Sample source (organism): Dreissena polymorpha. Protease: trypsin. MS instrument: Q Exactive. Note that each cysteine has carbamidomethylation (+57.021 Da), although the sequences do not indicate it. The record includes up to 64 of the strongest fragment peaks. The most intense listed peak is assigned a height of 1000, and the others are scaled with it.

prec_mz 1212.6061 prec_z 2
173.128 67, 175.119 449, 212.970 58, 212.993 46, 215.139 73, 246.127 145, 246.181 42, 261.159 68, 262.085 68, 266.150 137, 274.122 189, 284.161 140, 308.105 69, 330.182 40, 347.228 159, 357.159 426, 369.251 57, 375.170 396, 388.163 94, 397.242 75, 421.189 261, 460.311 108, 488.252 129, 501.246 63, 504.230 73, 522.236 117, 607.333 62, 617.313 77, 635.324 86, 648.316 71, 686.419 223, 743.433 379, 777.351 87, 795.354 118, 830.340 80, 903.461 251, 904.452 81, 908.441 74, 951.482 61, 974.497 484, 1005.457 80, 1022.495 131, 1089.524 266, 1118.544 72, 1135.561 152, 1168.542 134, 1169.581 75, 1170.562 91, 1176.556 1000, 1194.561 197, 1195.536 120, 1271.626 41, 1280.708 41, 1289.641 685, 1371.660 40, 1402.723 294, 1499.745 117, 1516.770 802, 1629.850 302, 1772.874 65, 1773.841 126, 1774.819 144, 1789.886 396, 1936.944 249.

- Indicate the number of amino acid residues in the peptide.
  A total of 21 residues.

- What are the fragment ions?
  246.181: y(2)+ +VK
347.228: y(3)+ +T
460.311: y(4)+ +L
743.433: y(7)+ +GPE
903.461: y(8)+ +C
974.497: y(9)+ +A
1089.524: y(10)+ +D
1176.556: y(11)+ +S
1289.641: y(12)+ +L
1402.723: y(13)+ +L
1516.770: y(14)+ +N
1629.850: y(15)+ +I
1789.886: y(16)+ +C
1936.944: y(17)+ +F
215.139: b(2)+ +LT
375.170: b(3)+ +C
488.252: b(4)+ +L
635.324: b(5)+ +F
795.354: b(6)+ +C
908.441: b(7)+ +I
1135.561: b(9)+ +NL
1271.626: y(12)-H2O+
1499.745: y(14)-NH3+
1772.874: y(16)-NH3+
357.159: b(3)-H2O+
617.313: b(5)-H2O+
777.351: b(6)-H2O+
1005.457: b(8)-NH3+
1118.544: b(9)-NH3+
246.127: int CL-CO
261.159: int LF
262.085: int TC
274.122: int CL
308.105: int FC
388.163: int CIN
421.189: int CLF
501.246: int CINL
522.236: int TCLF

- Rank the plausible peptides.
  LTCLFCINLLSDACGPELTVK, 0.99

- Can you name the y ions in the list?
  y2, y3, y4, y7, y8, y9, y10, y11, y12, y13, y14, y15, y16 and y17.